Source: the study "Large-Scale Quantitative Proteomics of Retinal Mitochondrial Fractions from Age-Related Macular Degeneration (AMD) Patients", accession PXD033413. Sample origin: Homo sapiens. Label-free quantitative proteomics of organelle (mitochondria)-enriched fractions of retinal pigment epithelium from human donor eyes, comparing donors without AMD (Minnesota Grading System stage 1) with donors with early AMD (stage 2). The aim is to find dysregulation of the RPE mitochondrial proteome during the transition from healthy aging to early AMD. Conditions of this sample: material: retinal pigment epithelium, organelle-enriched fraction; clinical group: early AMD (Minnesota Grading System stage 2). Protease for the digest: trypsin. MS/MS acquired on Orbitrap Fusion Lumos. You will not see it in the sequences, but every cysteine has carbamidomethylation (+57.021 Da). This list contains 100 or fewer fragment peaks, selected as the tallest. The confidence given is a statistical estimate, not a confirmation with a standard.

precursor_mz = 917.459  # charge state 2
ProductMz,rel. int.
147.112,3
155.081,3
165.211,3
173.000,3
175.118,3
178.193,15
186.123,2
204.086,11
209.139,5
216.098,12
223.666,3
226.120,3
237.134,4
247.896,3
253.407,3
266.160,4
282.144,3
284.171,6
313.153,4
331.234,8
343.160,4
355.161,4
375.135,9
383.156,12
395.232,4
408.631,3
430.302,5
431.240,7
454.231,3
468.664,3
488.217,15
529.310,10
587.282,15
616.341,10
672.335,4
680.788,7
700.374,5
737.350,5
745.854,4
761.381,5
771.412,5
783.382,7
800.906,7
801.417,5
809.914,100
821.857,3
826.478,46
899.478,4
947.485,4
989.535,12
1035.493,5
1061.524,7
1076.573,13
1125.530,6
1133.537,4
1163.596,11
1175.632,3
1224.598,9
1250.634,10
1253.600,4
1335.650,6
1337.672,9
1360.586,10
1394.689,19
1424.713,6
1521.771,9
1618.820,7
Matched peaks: y1 +K (147.112), y2 +H (284.171), y3 +F (431.240), y9 (947.485), y10 +N (1061.524), y11 +Y (1224.598), y12 +I (1337.672), y13 +S (1424.713), y14 +P (1521.771), y14^2 (761.381), y15 +P (1618.820), y15^2 (809.914), b2 +SQ (216.098), b3 +P (313.153), y2-H2O (266.160), y6-H2O (700.374), y7-H2O (771.412), y15-H2O^2 (800.906), internal PPS (282.144), internal PPSIYN (672.335)
Ranking: {"SQPPSIYNASATSVFHK": 0.99}
Modified residues: none
Elemental formula: C82H124N22O26
Theoretical neutral mass: 1832.9057 Da
Explained intensity: 38%
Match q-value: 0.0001
Source protein: Peroxisomal ATPase PEX1 (PEX1, O43933)
Protein positions: 292-308
Species: Homo sapiens
Residues the ladder does not order: S1-Q2, A9-V14